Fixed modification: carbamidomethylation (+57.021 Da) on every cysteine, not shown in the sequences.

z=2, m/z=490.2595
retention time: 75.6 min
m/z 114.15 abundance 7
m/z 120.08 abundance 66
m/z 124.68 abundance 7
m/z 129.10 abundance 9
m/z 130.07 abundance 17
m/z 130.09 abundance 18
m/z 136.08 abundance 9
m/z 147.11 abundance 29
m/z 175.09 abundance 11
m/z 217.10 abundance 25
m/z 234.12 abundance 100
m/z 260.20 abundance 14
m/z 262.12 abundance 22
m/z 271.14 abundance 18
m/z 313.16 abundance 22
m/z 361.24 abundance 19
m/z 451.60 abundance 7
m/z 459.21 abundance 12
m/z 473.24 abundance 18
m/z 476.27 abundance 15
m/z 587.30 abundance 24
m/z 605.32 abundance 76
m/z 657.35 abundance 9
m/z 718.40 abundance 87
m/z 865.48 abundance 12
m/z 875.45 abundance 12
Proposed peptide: NFIEDTLK, very strong
Calculated monoisotopic mass: 978.5022 Da; Matched intensity: 75%; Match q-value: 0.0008; Measured neutral mass: 978.504 Da
Annotation: 147.11 is y1; 260.20 is y2; 361.24 is y3; 476.27 is y4; 605.32 is y5; 718.40 is y6; 865.48 is y7; 262.12 is b2; 129.10 is y1-18; 130.09 is y1-17; 587.30 is y5-18; 234.12 is a2; 459.21 is int. IEDT; 120.08 is immonium F

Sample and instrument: Species listed for the study: Ramazzottius varieornatus and Hypsibius exemplaris. Recorded for this sample: material: storage cells; treatment: starved 48 h. Protein digestion was performed with trypsin. Instrument and fragmentation method: Orbitrap Exploris 480, HCD.